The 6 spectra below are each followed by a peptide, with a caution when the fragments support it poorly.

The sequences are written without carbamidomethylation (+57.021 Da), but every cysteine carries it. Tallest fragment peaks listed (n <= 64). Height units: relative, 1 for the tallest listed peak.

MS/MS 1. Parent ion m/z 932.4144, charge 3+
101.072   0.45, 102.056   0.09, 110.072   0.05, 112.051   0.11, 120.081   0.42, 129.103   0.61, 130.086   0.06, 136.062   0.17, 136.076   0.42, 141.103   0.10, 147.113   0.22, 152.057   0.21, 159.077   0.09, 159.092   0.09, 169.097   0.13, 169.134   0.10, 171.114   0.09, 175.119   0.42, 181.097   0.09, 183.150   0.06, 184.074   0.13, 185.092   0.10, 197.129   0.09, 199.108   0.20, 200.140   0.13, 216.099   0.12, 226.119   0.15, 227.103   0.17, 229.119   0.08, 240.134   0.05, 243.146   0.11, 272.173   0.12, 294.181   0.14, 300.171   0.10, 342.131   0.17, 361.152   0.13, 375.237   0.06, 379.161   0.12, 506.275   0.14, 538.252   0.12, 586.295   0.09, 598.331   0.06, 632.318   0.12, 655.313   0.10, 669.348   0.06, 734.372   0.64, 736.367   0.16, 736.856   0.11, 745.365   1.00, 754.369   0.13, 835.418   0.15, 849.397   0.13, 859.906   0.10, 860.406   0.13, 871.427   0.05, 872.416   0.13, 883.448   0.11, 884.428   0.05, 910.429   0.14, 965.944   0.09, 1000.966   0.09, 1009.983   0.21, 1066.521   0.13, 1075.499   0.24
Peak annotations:
ion	m/z
y1	175.119
y4	506.275
y5	669.348
b3	379.161
y7-H3PO4	835.418
y11-H3PO4(2+)	632.318
y13-H3PO4(2+)	745.365
y16-H3PO4(2+)	859.906
y17-H3PO4(2+)	910.429
y19-H3PO4(2+)	1009.983
y20-H3PO4(2+)	1066.521
b3-H2O	361.152
b7-NH3	860.406
b10-NH3	1075.499
int. TGG	216.099
int. DPE	342.131
int. PESQGR	655.313
Q immonium	101.072
E immonium	102.056
Y immonium	136.076
W immonium	159.092
Sequence: YSQWLAQTGGDPESQGRPS[Phospho]YVTMR with an M+1 precursor
Probability correct: 75%
Alternatives: YSQWLAQTGGDPES[Phospho]QGRPSYVTMR with an M+1 precursor (15%)
Protein's organism: Neurospora crassa
Observed mass: 2794.221 Da (M+1 peak)

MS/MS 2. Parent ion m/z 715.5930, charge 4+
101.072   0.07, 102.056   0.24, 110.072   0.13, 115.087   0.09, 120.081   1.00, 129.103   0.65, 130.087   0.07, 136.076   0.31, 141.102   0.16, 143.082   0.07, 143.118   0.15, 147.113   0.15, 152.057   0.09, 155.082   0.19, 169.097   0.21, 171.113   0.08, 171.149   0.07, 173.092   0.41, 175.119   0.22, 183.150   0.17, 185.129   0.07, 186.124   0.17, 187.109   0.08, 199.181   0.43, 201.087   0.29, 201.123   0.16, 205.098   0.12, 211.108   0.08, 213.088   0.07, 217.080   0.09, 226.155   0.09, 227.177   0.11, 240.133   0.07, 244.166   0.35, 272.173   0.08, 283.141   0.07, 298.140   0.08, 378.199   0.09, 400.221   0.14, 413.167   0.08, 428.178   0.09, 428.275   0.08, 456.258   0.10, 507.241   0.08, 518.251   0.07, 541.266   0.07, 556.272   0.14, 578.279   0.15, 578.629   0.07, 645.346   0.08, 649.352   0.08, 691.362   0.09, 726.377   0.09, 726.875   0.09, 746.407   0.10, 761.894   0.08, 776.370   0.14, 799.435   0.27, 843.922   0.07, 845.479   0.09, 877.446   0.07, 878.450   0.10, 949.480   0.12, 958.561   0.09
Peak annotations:
ion	m/z
y1	147.113
y2	244.166
y7	799.435
y7(2+)	400.221
b2	201.087
b3	298.140
y1-H2O	129.103
y1-NH3	130.087
y2-H2O	226.155
a2	173.092
E immonium	102.056
Sequence: AEPAEDKETEDSRLPT[Phospho]PIPDNTKPK with an M+1 precursor
Probability correct: 25%
Alternatives: AEPAEDKETEDS[Phospho]RLPTPIPDNTKPK with an M+1 precursor (20%); AEPAEDKET[Phospho]EDSRLPTPIPDNTKPK with an M+1 precursor (15%)
Observed mass: 2858.343 Da (M+1 peak)

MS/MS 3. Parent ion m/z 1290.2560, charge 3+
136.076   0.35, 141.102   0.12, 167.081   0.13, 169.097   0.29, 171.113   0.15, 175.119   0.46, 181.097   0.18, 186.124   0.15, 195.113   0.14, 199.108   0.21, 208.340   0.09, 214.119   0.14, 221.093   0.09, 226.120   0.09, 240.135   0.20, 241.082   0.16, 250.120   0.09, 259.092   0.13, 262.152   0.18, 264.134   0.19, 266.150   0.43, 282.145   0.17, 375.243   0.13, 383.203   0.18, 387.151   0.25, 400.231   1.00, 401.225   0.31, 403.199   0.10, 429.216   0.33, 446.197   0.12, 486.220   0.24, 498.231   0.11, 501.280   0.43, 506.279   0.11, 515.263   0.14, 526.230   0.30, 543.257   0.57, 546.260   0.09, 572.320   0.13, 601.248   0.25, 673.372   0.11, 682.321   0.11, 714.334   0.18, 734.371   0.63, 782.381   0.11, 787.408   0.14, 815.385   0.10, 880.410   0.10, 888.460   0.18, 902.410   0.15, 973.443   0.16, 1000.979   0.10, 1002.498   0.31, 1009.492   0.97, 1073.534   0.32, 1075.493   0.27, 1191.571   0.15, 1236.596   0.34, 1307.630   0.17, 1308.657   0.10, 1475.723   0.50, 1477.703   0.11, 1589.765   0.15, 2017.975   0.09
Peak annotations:
ion	m/z
y1	175.119
y3	400.231
y4	501.280
y5	572.320
y6	673.372
y7	787.408
y8	888.460
y9	1002.498
y10	1073.534
y11	1236.596
y12	1307.630
y14	1475.723
y15	1589.765
y19	2017.975
y19(2+)	1009.492
b2	221.093
y3-NH3	383.203
y19-NH3(2+)	1000.979
a3	264.134
int. AP-CO	141.102
int. AP	169.097
int. PT-CO	171.113
int. PT-H2O	181.097
int. PP	195.113
int. PT	199.108
int. PQ	226.120
int. PAA	240.135
int. PPA	266.150
int. PAAY	403.199
int. PPAY	429.216
int. PPAYN	543.257
Y immonium	136.076
Sequence: YGAPTS[Phospho]PTYAPTPTTYTPPAYNPAAYANTNTATPQR with an M+1 precursor
Probability correct: 45%
Alternatives: YGAPTSPTYAPT[Phospho]PTTYTPPAYNPAAYANTNTATPQR with an M+1 precursor (15%); YGAPT[Phospho]SPTYAPTPTTYTPPAYNPAAYANTNTATPQR with an M+1 precursor (10%); YGAPTSPT[Phospho]YAPTPTTYTPPAYNPAAYANTNTATPQR with an M+1 precursor (10%)
Observed mass: 3867.746 Da (M+1 peak)

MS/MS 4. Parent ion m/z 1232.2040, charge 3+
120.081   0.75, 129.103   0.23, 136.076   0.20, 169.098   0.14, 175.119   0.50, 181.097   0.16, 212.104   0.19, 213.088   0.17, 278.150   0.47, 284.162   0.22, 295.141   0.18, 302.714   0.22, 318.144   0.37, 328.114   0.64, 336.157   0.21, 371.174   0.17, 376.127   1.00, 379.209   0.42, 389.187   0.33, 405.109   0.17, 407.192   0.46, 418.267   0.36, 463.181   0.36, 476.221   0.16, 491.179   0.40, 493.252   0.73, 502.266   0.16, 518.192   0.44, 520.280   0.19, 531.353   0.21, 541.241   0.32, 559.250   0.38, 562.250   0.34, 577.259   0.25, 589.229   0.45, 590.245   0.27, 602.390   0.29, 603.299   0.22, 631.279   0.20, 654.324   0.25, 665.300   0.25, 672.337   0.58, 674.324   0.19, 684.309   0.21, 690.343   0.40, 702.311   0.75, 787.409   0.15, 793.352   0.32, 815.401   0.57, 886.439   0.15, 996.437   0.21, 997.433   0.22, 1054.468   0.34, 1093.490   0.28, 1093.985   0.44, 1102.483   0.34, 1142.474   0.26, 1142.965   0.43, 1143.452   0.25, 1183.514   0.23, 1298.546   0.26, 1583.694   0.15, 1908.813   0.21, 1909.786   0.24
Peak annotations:
ion	m/z
y1	175.119
y3	379.209
y4	493.252
y6	665.300
y8	793.352
y11	1054.468
y12	1183.514
y13	1298.546
y16	1583.694
y19	1908.813
y22(2+)	1142.474
b3	336.157
b4	407.192
y20-H3PO4(2+)	996.437
y22-H3PO4(2+)	1093.490
b3-H2O	318.144
b4-H2O	389.187
b5-H2O	476.221
b6-H2O	577.259
b7-H2O	690.343
int. PDD	328.114
int. PPT[Phospho]	376.127
int. PDDY	491.179
int. PDDYV	590.245
F immonium	120.081
Y immonium	136.076
y22-H3PO4(2+)+i	1093.985
Sequence: STFASTIIPDDYVPPT[Phospho]PNNGLDDEGGFGAGDNGFR with an M+1 precursor
Probability correct: 40%
Alternatives: STFAST[Phospho]IIPDDYVPPTPNNGLDDEGGFGAGDNGFR with an M+1 precursor (25%); STFASTIIPDDY[Phospho]VPPTPNNGLDDEGGFGAGDNGFR with an M+1 precursor (15%)
Protein's organism: Neurospora crassa
Observed mass: 3693.590 Da (M+1 peak)

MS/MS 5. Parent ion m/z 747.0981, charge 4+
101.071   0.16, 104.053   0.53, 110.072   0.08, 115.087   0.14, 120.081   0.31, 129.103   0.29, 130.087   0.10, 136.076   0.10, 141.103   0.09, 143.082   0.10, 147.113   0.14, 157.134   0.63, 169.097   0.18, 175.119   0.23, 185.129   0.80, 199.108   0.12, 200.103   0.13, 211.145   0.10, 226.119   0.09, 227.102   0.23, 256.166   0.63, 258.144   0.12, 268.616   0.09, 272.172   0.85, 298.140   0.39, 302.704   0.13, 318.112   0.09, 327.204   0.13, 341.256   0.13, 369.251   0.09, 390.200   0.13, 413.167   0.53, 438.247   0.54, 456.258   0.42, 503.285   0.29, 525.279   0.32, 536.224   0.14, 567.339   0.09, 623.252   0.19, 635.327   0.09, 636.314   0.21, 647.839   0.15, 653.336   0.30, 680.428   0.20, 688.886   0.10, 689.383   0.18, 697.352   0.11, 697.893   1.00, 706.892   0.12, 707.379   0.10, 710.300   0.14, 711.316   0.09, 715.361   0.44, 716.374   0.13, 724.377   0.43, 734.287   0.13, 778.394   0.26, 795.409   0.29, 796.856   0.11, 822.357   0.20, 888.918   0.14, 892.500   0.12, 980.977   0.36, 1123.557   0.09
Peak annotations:
ion	m/z
y1	175.119
y2	272.172
y4	536.224
y4(2+)	268.616
y5	623.252
y7	822.357
b2	185.129
b3	256.166
b4	369.251
b11	1123.557
b19(2+)	980.977
y4-H3PO4	438.247
y5-H3PO4	525.279
y6-H3PO4	653.336
y6-NH3	734.287
y7-H3PO4	724.377
y8-H3PO4	795.409
a2	157.134
a4	341.256
int. AA-CO	115.087
int. PA-CO	141.103
int. AA	143.082
int. PA	169.097
int. EP-CO	199.108
int. AQ	200.103
int. EP	227.102
int. PAE	298.140
int. ADM	318.112
int. AALA	327.204
int. PEAD	413.167
Q immonium	101.071
M immonium	104.053
H immonium	110.072
Sequence: LAALATADHQMKPAEPEADMAAQSPS[Phospho]PR with an M+1 precursor
Probability correct: 85%
Theoretical neutral mass: 2983.3569 Da
Protein's organism: Neurospora crassa
Observed mass: 2984.363 Da (M+1 peak)

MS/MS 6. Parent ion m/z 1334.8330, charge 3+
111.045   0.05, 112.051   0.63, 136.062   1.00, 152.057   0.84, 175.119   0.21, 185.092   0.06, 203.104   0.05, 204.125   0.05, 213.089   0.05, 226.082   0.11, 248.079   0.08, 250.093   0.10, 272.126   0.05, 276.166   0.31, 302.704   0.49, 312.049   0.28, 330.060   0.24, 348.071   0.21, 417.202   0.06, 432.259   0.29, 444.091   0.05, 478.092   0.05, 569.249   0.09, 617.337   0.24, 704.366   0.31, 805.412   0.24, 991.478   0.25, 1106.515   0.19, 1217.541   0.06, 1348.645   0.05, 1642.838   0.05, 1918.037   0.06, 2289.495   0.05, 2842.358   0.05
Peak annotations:
ion	m/z
y1	175.119
y2	276.166
y4	432.259
y6	617.337
y7	704.366
y8	805.412
y10	991.478
y11	1106.515
y12-NH3	1217.541
b3-H3PO4	272.126
Sequence: T[Phospho]STTDVDEDDDEDSDEENETTTENQN[Deamidated]GETSGQGVTR with an M+1 precursor
Probability correct: 90%
Theoretical neutral mass: 4000.4734 Da
Protein's organism: Neurospora crassa
Observed mass: 4001.477 Da (M+1 peak)

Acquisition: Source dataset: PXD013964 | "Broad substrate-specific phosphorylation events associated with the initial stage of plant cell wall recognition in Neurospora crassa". Organism: Neurospora crassa. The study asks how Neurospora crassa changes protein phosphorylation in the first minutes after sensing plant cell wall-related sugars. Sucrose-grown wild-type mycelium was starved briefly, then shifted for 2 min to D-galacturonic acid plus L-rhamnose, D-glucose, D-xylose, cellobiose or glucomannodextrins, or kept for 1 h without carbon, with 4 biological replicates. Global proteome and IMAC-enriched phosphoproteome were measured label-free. The protein sample was treated with trypsin for digestion. The mass spectrometer used for acquisition was Q Exactive.